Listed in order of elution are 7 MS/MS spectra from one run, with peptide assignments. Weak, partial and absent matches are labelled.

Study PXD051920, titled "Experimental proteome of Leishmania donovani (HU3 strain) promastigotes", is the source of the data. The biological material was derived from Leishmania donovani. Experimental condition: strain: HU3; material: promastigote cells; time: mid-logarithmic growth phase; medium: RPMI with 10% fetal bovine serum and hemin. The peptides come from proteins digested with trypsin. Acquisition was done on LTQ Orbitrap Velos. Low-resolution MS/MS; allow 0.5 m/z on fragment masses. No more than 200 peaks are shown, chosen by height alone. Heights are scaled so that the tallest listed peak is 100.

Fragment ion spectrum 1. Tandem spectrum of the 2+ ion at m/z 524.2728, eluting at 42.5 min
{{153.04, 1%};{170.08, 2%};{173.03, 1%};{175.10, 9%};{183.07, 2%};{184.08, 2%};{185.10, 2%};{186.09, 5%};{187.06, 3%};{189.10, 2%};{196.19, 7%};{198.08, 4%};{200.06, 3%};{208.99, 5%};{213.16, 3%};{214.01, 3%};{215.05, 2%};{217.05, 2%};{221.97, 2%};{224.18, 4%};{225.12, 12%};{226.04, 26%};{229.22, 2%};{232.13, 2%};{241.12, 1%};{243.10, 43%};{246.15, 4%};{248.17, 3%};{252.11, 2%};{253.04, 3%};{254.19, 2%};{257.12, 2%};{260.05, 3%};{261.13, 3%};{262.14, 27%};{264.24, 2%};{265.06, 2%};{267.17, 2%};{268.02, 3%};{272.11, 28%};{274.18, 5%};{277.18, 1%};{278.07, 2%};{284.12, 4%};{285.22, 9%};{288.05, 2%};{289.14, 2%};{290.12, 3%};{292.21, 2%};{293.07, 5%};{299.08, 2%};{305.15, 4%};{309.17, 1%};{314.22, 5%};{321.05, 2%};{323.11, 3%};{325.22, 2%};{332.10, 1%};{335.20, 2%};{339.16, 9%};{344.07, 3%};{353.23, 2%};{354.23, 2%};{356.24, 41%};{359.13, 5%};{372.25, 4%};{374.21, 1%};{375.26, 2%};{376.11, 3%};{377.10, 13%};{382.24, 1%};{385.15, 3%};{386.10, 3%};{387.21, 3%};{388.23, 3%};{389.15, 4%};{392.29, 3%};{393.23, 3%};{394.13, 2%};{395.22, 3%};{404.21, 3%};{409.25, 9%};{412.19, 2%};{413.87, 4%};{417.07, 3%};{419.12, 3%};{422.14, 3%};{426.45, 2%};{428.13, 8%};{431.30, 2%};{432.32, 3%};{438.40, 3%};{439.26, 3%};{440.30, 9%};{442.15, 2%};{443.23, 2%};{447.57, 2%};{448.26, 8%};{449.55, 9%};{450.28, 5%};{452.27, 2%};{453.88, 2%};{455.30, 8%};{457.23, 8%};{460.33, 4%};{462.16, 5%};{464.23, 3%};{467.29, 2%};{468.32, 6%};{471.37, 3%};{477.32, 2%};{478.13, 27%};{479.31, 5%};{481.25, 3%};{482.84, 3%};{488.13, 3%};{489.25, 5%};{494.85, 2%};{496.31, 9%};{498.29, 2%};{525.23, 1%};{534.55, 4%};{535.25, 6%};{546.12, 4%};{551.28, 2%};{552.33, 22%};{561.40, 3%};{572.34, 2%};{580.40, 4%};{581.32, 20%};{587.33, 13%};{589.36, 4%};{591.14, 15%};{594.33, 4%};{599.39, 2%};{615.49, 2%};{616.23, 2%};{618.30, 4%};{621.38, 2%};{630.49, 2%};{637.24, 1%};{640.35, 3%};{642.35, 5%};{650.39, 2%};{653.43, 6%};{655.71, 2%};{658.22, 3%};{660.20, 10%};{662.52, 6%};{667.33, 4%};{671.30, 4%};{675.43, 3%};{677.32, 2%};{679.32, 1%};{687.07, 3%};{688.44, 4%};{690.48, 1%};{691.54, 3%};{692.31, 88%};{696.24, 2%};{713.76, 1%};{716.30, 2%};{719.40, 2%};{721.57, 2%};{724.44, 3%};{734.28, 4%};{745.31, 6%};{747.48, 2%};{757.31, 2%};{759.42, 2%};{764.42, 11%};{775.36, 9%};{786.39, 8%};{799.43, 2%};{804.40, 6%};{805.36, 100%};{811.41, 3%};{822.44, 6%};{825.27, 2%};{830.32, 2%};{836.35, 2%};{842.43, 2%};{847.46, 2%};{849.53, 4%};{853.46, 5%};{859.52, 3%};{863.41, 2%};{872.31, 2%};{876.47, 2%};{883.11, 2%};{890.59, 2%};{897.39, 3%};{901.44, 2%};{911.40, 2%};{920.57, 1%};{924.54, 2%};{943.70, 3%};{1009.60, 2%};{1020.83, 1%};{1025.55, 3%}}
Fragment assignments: 262.14 (y2 +DK), 377.10 (y3 +N[Deamidated]), 478.13 (y4 +T), 591.14 (y5 +I), 692.31 (y6 +T), 805.36 (y7 +I), 243.10 (b2 +NQ), 356.24 (b3 +I), 457.23 (b4 +T), 671.30 (b6 +IT), 786.39 (b7 +N[Deamidated]), 359.13 (y3-H2O), 225.12 (b2-H2O), 226.04 (b2-NH3), 339.16 (b3-NH3), 552.33 (b5-H2O), 479.31 (y4 isotope)
Hits: {"NQITITN[Deamidated]DK": "99%"}
Error: +6.3 ppm
Matched intensity: 42%
Bond coverage: 6 of 8

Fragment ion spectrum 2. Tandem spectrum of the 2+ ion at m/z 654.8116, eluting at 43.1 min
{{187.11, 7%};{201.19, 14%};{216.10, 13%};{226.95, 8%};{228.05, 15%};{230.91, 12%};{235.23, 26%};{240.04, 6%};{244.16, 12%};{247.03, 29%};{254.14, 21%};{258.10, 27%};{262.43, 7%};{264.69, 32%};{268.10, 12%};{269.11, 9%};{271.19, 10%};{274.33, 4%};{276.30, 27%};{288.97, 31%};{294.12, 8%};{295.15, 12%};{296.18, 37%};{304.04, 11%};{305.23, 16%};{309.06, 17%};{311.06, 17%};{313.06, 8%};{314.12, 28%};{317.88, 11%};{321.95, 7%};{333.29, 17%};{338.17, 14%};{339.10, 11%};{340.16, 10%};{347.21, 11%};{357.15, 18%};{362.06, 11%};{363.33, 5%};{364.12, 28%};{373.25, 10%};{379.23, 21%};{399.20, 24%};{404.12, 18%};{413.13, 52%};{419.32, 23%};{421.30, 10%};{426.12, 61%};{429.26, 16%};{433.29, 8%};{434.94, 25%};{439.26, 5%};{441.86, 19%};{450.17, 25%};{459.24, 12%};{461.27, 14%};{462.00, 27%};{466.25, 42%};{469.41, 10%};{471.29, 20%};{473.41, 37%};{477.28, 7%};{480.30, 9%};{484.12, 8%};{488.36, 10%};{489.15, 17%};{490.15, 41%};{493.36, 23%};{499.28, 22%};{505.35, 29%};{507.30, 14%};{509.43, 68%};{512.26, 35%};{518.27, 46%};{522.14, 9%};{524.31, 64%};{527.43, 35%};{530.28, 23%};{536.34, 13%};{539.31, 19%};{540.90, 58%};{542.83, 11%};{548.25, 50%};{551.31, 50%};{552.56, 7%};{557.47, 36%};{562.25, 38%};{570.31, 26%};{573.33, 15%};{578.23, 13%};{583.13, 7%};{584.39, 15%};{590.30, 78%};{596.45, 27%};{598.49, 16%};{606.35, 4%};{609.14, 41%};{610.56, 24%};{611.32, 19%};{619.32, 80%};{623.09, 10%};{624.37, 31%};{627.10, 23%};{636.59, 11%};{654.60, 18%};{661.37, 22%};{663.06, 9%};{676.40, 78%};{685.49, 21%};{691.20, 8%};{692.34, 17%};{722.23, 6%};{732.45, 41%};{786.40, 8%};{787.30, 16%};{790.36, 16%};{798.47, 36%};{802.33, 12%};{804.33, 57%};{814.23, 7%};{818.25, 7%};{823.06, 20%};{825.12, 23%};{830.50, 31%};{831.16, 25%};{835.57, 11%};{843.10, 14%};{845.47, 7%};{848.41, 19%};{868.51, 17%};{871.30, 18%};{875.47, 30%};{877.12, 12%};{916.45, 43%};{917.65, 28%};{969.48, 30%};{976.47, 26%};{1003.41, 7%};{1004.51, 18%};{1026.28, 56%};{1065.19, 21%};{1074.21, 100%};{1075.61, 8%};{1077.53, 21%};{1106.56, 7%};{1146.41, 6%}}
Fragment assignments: 333.29 (y3 +ADK), 404.12 (y4 +A), 676.40 (y6 +EE[Methyl]), 804.33 (y7 +Q), 875.47 (y8 +A), 1003.41 (y9 +Q), 1074.21 (y10 +A), 619.32 (y11++ +Y), 235.23 (b2 +AY), 505.35 (b5 +AQA), 976.47 (b9), 477.28 (a5)
Hits: {"AYAQAQEE[Methyl]AADK": "25%", "AYAQAQE[Methyl]EAADK": "15%"}
The site of the modification is ambiguous.

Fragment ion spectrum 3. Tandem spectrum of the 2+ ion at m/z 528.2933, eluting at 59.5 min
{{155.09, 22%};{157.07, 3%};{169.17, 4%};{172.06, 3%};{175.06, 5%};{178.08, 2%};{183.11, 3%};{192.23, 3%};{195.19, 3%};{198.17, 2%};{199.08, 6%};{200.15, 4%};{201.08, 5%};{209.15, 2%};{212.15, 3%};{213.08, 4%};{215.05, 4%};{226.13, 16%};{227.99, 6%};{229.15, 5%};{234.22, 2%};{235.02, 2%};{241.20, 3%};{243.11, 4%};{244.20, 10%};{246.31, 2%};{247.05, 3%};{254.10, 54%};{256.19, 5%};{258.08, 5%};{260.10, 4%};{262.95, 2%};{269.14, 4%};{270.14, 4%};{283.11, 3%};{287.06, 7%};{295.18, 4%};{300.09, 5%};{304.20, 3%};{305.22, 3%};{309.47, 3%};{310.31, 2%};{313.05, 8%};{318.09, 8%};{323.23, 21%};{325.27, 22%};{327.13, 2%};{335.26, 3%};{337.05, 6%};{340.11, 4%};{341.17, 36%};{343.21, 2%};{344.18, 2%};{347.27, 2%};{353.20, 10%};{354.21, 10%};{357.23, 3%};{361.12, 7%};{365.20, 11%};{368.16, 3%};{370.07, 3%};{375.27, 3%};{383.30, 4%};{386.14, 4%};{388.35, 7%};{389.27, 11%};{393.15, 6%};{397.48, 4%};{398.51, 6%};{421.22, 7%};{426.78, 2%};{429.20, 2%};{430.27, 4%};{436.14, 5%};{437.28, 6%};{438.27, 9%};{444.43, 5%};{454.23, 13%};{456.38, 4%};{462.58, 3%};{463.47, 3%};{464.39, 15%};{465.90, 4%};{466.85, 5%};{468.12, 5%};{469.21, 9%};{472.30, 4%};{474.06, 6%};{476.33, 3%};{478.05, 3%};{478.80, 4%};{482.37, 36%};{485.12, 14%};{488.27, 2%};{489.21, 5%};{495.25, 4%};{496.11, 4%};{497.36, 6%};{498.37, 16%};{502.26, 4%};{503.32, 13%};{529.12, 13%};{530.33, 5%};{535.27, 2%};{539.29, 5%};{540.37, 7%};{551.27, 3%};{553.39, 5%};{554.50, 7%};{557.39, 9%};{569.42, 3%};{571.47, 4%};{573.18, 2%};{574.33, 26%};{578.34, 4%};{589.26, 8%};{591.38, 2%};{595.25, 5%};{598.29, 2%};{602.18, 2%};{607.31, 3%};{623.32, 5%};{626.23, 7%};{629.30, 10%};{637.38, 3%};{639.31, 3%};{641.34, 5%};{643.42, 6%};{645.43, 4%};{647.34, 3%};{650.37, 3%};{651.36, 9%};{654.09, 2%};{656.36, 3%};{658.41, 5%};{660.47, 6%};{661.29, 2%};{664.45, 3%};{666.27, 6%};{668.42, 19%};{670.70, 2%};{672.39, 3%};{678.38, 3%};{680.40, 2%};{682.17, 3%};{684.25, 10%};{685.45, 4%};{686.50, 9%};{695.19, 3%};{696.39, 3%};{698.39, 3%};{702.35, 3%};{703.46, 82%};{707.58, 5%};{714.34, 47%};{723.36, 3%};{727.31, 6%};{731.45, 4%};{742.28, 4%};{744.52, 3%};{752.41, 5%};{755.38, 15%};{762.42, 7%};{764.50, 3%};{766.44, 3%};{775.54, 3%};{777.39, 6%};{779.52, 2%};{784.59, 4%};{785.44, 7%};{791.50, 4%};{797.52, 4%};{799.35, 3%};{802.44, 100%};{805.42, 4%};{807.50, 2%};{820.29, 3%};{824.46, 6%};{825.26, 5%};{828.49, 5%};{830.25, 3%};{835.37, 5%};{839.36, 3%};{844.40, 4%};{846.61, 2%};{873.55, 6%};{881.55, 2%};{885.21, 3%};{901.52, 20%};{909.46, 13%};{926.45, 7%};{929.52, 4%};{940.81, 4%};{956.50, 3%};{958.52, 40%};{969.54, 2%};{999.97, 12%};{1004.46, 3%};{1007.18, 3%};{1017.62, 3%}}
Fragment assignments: 388.35 (y3 +LQK), 503.32 (y4 +N[Deamidated]), 574.33 (y5 +A), 703.46 (y6 +E), 802.44 (y7 +V), 901.52 (y8 +V), 958.52 (y9 +G), 155.09 (b2 +PG), 254.10 (b3 +V), 353.20 (b4 +V), 482.37 (b5 +E), 553.39 (b6 +A), 668.42 (b7 +N[Deamidated]), 909.46 (b9 +LQ), 557.39 (y5-NH3), 335.26 (b4-H2O), 535.27 (b6-H2O), 650.37 (b7-H2O), 651.36 (b7-NH3), 226.13 (a3), 325.27 (a4), 454.23 (a5)
Hits: {"PGVVEAN[Deamidated]LQK": "75%", "PGVVEANLQ[Deamidated]K": "20%"}
The site of the modification is ambiguous.
Organism: Leishmania donovani

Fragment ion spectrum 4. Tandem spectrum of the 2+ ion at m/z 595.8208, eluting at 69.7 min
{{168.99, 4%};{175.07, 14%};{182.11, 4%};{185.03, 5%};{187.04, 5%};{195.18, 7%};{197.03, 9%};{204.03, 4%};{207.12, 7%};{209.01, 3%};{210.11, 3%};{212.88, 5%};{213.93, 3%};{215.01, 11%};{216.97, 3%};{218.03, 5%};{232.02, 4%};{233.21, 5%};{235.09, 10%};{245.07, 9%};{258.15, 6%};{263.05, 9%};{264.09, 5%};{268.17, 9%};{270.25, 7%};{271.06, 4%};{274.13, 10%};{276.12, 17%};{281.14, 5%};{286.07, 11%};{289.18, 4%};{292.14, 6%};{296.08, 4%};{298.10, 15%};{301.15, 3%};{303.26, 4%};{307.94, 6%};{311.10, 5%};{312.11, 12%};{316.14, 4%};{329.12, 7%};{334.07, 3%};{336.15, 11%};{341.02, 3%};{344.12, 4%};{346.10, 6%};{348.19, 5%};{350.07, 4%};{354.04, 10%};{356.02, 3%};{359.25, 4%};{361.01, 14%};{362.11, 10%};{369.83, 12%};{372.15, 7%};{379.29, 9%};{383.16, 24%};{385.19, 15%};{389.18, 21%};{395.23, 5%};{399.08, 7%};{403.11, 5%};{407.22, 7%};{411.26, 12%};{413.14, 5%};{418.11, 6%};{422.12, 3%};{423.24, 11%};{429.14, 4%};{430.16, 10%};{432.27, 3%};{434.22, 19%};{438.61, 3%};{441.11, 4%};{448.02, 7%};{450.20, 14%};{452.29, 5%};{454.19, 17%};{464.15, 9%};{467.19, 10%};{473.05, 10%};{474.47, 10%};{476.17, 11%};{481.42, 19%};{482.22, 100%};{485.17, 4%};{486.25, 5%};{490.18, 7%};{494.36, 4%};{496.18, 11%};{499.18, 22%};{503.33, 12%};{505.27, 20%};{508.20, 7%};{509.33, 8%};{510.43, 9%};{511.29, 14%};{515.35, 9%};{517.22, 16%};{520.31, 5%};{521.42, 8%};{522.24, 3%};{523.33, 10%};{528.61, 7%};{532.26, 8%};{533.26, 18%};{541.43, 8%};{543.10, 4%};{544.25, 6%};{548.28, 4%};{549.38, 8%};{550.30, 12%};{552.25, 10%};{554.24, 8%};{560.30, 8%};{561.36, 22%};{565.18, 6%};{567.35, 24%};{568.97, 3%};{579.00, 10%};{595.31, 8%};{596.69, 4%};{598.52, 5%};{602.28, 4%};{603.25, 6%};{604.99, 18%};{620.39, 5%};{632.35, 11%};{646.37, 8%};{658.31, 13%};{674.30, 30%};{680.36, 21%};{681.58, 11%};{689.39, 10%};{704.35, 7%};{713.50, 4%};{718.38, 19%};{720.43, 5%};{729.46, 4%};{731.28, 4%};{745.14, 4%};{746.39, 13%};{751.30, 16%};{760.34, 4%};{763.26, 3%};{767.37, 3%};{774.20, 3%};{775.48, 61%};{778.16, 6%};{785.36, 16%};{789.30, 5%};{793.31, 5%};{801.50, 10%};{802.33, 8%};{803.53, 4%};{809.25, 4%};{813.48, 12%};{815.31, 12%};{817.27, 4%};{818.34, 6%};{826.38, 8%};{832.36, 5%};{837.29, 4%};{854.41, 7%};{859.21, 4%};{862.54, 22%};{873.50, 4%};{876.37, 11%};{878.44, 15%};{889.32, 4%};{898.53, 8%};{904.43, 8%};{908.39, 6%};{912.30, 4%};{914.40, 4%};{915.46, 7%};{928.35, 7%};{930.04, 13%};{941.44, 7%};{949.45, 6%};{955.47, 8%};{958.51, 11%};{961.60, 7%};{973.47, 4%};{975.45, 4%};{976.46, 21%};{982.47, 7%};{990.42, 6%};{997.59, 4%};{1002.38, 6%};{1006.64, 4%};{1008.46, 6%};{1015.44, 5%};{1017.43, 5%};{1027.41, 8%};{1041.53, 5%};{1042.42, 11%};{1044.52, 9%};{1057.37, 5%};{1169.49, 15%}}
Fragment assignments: 276.12 (y2 +Q[Deamidated]K), 389.18 (y3 +L), 674.30 (y6 +ATL), 775.48 (y7 +T), 862.54 (y8 +S), 976.46 (y9 +N), 215.01 (b2 +VD), 329.12 (b3 +N), 517.22 (b5 +ST), 915.46 (b9), 1044.52 (b10 +Q[Deamidated]), 258.15 (y2-H2O), 372.15 (y3-NH3), 958.51 (y9-H2O), 197.03 (b2-H2O), 311.10 (b3-H2O), 312.11 (b3-NH3), 399.08 (b4-NH3), 499.18 (b5-H2O), 785.36 (b8-NH3), 187.04 (a2), 301.15 (a3)
Hits: {"VDNSTATLLQ[Deamidated]K": "99%"}
Error: +6.7 ppm
Matched intensity: 18%
Bond coverage: 7 of 10

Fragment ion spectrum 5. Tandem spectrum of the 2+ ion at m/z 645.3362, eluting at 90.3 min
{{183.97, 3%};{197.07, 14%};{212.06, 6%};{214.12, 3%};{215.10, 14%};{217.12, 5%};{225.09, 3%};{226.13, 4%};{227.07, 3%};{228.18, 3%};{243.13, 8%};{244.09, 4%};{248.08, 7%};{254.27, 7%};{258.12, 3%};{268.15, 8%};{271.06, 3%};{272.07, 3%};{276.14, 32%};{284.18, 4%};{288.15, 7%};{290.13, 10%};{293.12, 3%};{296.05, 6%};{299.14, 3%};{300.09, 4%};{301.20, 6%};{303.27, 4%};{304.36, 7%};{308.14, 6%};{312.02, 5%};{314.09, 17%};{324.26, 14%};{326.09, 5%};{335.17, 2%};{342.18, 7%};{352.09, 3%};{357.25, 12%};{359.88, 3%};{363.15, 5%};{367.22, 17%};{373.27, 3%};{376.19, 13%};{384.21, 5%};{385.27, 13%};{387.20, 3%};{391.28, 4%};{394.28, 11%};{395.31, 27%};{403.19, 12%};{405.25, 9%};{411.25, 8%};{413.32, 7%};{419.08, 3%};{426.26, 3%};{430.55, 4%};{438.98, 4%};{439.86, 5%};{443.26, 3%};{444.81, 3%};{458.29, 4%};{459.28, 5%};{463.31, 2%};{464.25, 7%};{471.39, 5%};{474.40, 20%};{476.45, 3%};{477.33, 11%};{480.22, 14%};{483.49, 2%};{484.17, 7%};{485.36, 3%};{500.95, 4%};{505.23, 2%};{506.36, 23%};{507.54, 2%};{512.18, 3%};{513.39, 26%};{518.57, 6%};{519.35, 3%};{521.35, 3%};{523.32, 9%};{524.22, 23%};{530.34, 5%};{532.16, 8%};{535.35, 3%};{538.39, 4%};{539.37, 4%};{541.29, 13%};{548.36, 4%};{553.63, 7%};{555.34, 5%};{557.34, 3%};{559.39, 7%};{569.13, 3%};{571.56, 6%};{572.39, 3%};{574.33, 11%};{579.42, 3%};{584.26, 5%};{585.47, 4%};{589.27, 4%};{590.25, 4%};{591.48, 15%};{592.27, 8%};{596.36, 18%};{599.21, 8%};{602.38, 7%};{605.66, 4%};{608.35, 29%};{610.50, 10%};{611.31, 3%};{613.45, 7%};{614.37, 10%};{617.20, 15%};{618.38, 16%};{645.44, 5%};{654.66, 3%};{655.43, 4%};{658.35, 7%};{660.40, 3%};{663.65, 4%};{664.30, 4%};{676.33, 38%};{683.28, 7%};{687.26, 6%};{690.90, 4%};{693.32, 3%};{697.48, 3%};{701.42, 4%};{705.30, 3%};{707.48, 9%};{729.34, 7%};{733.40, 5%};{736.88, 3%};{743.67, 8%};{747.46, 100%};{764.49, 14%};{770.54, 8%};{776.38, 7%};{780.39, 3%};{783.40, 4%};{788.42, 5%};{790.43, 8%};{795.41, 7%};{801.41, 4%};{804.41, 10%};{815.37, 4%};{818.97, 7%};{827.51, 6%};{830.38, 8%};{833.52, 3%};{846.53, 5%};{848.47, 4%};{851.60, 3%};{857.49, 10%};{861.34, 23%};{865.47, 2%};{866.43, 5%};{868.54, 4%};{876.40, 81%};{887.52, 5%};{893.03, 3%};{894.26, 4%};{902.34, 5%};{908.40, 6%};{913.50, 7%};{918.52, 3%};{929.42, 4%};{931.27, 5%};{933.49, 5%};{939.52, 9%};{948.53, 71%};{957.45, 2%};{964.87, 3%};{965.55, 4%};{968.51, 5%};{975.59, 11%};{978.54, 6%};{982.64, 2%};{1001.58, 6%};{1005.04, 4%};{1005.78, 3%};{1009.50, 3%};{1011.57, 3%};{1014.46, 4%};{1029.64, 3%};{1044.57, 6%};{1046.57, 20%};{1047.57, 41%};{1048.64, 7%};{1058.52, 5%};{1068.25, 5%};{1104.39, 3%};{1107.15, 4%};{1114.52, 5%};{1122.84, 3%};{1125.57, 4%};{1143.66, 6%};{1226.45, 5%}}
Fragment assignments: 290.13 (y2 +E[Methyl]K), 403.19 (y3 +L), 474.40 (y4 +A), 589.27 (y5 +D), 676.33 (y6 +S), 747.46 (y7 +A), 861.34 (y8 +N), 948.53 (y9 +S), 1047.57 (y10 +V), 524.22 (y10++), 243.13 (b2 +EL), 614.37 (b6), 701.42 (b7 +S), 887.52 (b9 +DA), 385.27 (y3-H2O), 658.35 (y6-H2O), 324.26 (b3-H2O), 411.25 (b4-H2O), 596.36 (b6-H2O), 1125.57 (b11-H2O), 215.10 (a2), 1048.64 (y10 isotope)
Hits: {"ELVSNASDALE[Methyl]K": "85%"}
Error: +5.3 ppm
Matched intensity: 28%
Bond coverage: 9 of 11

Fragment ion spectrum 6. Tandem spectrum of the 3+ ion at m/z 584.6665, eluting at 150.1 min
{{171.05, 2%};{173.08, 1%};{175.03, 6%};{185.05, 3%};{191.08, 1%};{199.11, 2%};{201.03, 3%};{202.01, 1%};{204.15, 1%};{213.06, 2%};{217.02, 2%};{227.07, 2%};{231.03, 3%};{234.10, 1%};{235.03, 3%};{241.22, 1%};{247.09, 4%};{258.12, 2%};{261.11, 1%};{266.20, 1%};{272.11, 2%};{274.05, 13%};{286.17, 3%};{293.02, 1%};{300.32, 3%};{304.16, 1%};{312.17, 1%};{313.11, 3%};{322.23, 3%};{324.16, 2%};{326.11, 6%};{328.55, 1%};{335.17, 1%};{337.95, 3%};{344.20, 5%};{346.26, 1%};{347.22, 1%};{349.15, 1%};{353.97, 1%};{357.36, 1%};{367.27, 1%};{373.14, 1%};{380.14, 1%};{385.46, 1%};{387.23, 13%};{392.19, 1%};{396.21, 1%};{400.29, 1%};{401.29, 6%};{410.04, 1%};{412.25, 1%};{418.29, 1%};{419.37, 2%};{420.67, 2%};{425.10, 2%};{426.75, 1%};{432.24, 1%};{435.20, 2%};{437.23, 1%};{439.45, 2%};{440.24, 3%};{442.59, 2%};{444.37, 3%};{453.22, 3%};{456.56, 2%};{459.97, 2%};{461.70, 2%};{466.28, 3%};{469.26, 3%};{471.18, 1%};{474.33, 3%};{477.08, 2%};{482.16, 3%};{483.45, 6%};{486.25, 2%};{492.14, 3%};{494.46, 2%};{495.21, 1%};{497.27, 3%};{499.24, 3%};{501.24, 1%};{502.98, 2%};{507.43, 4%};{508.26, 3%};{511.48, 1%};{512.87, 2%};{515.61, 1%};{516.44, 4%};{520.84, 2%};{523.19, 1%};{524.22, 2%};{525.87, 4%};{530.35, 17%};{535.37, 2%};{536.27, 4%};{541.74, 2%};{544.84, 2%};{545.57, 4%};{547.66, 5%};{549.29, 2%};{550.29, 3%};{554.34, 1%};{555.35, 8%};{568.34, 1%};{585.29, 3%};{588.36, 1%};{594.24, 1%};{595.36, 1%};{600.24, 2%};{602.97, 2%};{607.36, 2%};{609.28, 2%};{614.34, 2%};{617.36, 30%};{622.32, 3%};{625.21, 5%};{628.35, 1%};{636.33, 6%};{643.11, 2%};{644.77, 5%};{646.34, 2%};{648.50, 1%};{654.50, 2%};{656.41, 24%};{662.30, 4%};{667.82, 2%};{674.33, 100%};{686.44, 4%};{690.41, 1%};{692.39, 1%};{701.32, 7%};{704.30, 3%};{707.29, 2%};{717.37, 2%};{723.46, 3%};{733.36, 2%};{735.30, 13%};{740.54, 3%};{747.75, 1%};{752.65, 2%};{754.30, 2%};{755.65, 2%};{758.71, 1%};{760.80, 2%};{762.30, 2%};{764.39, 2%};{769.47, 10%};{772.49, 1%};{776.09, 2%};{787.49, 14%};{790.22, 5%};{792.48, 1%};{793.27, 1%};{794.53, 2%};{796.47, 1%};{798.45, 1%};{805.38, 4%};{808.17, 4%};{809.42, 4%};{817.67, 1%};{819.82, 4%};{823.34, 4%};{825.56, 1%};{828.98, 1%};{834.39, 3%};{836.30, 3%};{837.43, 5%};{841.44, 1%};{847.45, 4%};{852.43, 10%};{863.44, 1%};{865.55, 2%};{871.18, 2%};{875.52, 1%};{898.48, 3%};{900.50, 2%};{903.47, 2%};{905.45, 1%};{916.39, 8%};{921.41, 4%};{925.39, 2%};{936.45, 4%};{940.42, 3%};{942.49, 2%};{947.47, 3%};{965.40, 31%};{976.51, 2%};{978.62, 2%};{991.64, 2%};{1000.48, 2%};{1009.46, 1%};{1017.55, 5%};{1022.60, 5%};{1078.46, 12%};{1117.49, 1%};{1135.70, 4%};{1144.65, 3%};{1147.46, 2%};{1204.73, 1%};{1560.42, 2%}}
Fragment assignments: 175.03 (y1 +R), 274.05 (y2 +V), 387.23 (y3 +L), 530.35 (y4 +E[Methyl]), 617.36 (y5 +S), 674.33 (y6 +G), 787.49 (y7 +L), 916.39 (y8 +E), 1017.55 (y9 +T), 201.03 (b2 +IS), 258.12 (b3 +G), 636.33 (b6 +LHQ), 735.30 (b7 +V), 836.30 (b8 +T), 965.40 (b9 +E), 1078.46 (b10 +L), 656.41 (y6-H2O), 769.47 (y7-H2O), 717.37 (b7-H2O)
Hits: {"ISGLHQVTELGSE[Methyl]LVR": "85%"}
Error: +11.4 ppm
Matched intensity: 42%
Bond coverage: 12 of 15
Organism: Leishmania donovani

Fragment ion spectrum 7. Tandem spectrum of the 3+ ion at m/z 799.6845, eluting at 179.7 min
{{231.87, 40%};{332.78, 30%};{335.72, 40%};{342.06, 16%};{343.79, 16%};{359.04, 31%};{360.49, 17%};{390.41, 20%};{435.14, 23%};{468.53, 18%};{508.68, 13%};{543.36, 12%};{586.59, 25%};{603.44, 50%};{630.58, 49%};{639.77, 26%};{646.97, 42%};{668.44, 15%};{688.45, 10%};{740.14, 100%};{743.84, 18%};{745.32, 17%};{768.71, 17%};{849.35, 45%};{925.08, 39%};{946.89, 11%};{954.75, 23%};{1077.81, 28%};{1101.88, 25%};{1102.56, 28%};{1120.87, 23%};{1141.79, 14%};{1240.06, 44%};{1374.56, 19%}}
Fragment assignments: none made
Hits: no peptide assigned